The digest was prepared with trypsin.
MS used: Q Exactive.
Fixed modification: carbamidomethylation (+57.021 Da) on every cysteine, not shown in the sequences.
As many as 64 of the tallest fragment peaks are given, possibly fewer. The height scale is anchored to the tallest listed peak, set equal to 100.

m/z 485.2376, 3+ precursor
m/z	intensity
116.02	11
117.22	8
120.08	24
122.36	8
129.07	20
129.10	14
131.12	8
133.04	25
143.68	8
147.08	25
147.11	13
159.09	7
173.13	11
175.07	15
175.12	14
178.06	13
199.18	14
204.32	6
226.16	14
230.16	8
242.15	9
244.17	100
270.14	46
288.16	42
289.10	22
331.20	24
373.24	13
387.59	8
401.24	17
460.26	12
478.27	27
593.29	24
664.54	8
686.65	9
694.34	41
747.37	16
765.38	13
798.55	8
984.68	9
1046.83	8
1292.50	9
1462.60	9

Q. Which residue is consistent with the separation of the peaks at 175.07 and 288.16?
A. It works out to 113.09, which fits leucine or isoleucine (L/I) (residue mass 113.08).

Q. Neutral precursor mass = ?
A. M = (m/z − 1.00728) × 3 = 1452.691 Da.

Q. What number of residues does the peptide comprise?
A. 13 residues long.

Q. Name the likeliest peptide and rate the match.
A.
1. SSLICQATDFSPK: 99%

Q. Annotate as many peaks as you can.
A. imm F = 120.08, y(1)-H2O = 129.10, imm C(cam) = 133.04, a(2) = 147.08, y(1) = 147.11, b(2) = 175.07, y(2)-H2O = 226.16, y(2) = 244.17, b(3)-H2O = 270.14, b(3) = 288.16, internal CQ = 289.10, y(3) = 331.20, a(4) = 373.24, b(4) = 401.24, y(4)-H2O = 460.26, y(4) = 478.27, y(5) = 593.29, y(6) = 694.34, y(7)-H2O = 747.37, y(7) = 765.38